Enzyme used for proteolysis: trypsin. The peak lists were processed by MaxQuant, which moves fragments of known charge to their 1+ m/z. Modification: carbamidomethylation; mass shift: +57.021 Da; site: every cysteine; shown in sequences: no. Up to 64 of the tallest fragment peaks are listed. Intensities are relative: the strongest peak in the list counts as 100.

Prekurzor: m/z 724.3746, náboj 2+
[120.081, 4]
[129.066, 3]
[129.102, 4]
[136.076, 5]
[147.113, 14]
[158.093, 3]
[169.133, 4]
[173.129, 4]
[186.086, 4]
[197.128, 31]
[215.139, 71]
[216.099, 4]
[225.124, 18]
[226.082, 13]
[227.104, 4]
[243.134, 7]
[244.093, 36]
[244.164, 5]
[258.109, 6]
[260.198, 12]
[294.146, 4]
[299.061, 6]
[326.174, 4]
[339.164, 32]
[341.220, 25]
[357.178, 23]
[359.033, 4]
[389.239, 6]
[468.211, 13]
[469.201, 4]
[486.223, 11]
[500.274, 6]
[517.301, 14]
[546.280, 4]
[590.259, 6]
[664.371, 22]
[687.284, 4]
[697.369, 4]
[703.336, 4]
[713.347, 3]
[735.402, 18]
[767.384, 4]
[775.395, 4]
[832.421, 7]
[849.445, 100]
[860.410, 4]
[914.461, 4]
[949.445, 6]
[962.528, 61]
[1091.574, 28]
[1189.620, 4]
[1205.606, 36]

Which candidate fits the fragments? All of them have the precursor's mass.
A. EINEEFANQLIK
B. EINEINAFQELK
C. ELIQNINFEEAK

B, which is EINEINAFQELK.

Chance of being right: 0.99
Annotation:
- immonium F, 120.08
- y(1)-H2O, 129.10
- y(1), 147.11
- internal NA-CO, 158.09
- internal NA, 186.09
- a(2), 215.14
- internal NE-CO, 216.10
- b(2)-H2O, 225.12
- internal NE-H2O, 226.08
- b(2), 243.13
- internal NE, 244.09
- internal QE, 258.11
- y(2), 260.20
- b(3)-H2O, 339.16
- b(3), 357.18
- y(3), 389.24
- b(4)-H2O, 468.21
- b(4)-NH3, 469.20
- b(4), 486.22
- y(4)-NH3, 500.27
- y(4), 517.30
- y(9)++, 546.28
- y(5), 664.37
- b(6), 713.35
- y(6), 735.40
- y(7)-NH3, 832.42
- y(7), 849.45
- y(8), 962.53
- y(9), 1091.57
- y(10), 1205.61